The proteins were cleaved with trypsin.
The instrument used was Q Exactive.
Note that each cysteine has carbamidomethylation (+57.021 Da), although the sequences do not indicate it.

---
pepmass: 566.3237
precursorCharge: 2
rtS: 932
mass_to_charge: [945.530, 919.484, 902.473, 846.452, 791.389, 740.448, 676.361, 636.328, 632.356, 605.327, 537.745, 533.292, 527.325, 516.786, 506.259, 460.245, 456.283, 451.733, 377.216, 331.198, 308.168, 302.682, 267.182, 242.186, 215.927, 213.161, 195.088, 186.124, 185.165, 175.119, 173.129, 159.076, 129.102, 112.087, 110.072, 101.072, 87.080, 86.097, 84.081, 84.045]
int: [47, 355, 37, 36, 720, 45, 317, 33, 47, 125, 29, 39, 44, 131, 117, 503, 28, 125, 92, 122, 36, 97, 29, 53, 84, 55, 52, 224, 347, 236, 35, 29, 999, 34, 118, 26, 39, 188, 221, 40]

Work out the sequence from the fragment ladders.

The 2+ precursor at m/z 566.3237 corresponds to a neutral mass of 1130.633 Da.

y ladder, read from the C-terminal end, beginning with water plus a proton (19.018):
y1 175.119: +156.101 = R
y3 377.216: +202.097 = possibly A + M, or T + T
y4 506.259: +129.043 = E
y5 605.327: +99.068 = V
y6 676.361: +71.034 = A
y7 791.389: +115.028 = D
y8 919.484: +128.095 = K
Subtracting the last y ion from MH+: 212.16 = possibly L/I + V

Starting from a proton (1.007), the b series reads from the N-terminus:
b2 213.161: +212.154 = possibly L/I + V
b4 456.283: +243.122 = possibly D + K, or R + S
b5 527.325: +71.042 = A

What the steps support is {212.154}KDAVE{202.097}R; they leave the rest open.

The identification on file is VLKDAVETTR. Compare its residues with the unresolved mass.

212.154: VL, 212.152 by calculation
202.097: TT, 202.095 by calculation
The peptide's calculated mass is 1130.630 Da.

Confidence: confident
Labelled peaks: immonium E-H2O = 84.045, immonium K-NH3 = 84.081, immonium L/I = 86.097, immonium R-NH3 = 112.087, y1 = 175.119, a2 = 185.165, b2 = 213.161, int. LK = 242.186, y3 = 377.216, y8-NH3^2 = 451.733, b4 = 456.283, y8^2 = 460.245, y4 = 506.259, y9^2 = 516.786, b5 = 527.325, y5 = 605.327, y6 = 676.361, y7 = 791.389, y8-NH3 = 902.473, y8 = 919.484